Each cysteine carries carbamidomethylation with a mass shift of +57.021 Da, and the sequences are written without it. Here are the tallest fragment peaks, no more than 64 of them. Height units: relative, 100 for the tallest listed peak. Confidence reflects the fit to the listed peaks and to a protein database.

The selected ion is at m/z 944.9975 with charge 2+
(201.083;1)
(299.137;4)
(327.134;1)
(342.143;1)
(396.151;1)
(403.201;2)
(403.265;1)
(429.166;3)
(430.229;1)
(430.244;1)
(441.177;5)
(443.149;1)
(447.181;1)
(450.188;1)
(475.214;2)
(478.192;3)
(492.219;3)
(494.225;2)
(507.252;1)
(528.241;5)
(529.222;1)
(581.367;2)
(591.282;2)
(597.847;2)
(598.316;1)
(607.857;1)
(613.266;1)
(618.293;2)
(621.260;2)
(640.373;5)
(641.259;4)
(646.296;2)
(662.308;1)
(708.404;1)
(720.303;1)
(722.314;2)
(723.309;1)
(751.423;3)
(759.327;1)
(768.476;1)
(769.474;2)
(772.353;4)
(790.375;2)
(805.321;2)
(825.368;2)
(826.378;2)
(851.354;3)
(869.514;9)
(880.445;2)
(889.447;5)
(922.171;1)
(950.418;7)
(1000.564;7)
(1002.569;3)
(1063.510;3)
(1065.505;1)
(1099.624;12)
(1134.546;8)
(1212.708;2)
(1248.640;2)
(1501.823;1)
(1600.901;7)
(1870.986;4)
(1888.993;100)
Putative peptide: SSNVSAMLVMTKPLTGPR
Conf.: 0.99
Other possibilities: none found
Modifications: none
Monoisotopic mass: 1887.9910 Da
Error: -5.6 ppm
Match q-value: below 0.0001
Precursor neutral mass: 1887.980 Da
Stretches of unproven order: S1-N3, A6-M7, P13-L14, T15-R18
Fragment assignments:
430.244	y4
640.373	y6
768.476	y7
869.514	y8
1000.564	y9
1099.624	y10
1212.708	y11
1501.823	y14
751.423	y14 2+
1600.901	y15
475.214	b5
790.375	b8
889.447	b9
597.847	y11-H2O 2+
528.241	b6-H2O
529.222	b6-NH3
772.353	b8-H2O
1888.993	prec
403.201	SAML internal

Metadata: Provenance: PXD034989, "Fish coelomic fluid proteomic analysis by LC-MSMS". Cleaved with trypsin. The mass spectrometer was timsTOF Pro.